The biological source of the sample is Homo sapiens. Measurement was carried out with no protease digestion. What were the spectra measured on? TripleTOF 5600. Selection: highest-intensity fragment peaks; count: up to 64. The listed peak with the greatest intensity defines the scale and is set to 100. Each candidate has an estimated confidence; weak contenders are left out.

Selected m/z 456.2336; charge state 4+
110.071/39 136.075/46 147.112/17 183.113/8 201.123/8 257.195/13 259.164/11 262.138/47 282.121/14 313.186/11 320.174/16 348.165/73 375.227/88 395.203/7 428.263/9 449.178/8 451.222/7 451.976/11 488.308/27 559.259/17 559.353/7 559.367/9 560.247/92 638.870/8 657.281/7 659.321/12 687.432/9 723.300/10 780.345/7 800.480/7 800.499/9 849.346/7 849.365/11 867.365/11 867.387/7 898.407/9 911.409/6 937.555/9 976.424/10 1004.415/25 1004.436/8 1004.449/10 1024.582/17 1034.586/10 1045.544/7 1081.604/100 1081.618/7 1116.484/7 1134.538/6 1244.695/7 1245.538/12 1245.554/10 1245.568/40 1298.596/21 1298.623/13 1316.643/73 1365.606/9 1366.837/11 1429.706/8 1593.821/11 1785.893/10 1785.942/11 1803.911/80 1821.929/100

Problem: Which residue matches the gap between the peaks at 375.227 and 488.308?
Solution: The interval measures 113.081 and matches leucine or isoleucine (L/I), residue mass 113.084.

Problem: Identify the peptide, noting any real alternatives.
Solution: {"EVHPDYGSHIQALLDK": "secure"}

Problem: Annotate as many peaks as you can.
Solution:
147.11	y1
262.14	y2
375.23	y3
488.31	y4
559.35	y5
800.48	y7
937.56	y8
313.19	y8+++
1024.58	y9
1081.60	y10
1593.82	y14
348.17	b3-H2O
560.25	b5-H2O
723.30	b6-H2O
780.35	b7-H2O
867.37	b8-H2O
1004.42	b9-H2O
559.26	b10-H2O++
1245.57	b11-H2O
1429.71	b13-H2O
201.12	a2
451.98	precursor-NH3++++
1821.93	precursor
282.12	GSH internal
395.20	GSHI internal
110.07	H immonium
136.08	Y immonium